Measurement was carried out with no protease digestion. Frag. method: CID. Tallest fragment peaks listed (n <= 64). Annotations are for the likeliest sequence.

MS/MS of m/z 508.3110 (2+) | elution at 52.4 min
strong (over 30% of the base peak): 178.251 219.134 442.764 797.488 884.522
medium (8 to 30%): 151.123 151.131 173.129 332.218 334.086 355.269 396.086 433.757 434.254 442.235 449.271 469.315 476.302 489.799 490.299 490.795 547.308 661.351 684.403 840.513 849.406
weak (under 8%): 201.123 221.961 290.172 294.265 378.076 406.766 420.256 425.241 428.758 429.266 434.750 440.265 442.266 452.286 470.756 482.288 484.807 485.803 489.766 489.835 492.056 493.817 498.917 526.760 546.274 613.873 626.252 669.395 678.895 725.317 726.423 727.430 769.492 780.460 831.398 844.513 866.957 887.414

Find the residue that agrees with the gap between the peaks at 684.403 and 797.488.
A residue mass of 113.084, that of leucine or isoleucine (L/I), matches the observed gap of 113.085.

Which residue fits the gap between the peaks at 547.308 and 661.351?
The match is asparagine (N): gap 114.043, residue mass 114.043.

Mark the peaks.
219.134 = y2; 332.218 = y3; 547.308 = y5; 661.351 = y6; 355.269 = b3; 469.315 = b4; 684.403 = b6; 797.488 = b7; 884.522 = b8; 442.764 = b8^2+; 201.123 = y2-H2O; 442.266 = y4-H2O; 452.286 = b4-NH3; 780.460 = b7-NH3; 433.757 = b8-H2O^2+; 434.254 = b8-NH3^2+; 769.492 = a7

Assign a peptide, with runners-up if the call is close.
KLINSQISL (prob. 99%)